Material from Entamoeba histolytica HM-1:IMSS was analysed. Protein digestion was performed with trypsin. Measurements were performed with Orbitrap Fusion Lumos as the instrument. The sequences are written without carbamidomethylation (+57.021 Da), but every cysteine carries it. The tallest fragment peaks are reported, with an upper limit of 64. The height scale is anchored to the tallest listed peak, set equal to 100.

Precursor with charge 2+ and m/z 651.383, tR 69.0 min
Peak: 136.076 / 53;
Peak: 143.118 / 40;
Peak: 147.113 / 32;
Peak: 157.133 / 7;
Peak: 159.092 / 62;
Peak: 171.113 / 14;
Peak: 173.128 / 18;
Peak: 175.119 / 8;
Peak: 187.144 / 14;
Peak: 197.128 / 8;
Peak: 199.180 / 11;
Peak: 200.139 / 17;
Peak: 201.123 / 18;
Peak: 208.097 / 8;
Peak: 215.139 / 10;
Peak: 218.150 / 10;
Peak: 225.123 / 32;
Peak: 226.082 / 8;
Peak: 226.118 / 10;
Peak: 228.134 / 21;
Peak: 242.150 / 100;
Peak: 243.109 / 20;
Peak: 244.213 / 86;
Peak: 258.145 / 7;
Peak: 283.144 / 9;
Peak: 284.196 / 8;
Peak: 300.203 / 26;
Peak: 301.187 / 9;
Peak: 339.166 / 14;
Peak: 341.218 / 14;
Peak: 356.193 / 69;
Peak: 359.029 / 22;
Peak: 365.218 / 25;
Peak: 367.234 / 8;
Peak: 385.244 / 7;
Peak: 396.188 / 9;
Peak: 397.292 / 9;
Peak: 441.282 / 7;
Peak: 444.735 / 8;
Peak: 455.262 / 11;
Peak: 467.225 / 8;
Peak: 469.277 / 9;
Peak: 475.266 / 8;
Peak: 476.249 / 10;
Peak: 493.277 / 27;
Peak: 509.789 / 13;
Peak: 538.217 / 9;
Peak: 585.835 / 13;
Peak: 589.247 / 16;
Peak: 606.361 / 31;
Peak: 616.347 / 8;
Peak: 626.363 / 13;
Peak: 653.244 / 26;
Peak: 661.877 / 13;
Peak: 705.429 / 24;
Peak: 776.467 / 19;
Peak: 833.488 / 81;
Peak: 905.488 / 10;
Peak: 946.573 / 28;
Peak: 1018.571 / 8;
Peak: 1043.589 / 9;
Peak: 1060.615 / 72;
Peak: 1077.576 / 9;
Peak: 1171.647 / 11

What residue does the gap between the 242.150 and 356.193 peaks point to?
Peak-to-peak difference 114.043; matches asparagine (N), residue mass 114.043.

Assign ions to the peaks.
147.113  y1
218.150  y2
365.218  y3
493.277  y4
606.361  y5
705.429  y6
776.467  y7
833.488  y8
946.573  y9
1060.615  y10
242.150  b2
356.193  b3
469.277  b4
200.139  y2-H2O
201.123  y2-NH3
475.266  y4-H2O
476.249  y4-NH3
1043.589  y10-NH3
1171.647  y11-NH3
225.123  b2-NH3
339.166  b3-NH3
441.282  a4
143.118  internal LG-CO
171.113  internal LG
228.134  internal NL
243.109  internal QN
284.196  internal AVI
341.218  internal VIQ

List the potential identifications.
- IQNLGAVIQFAK | 0.99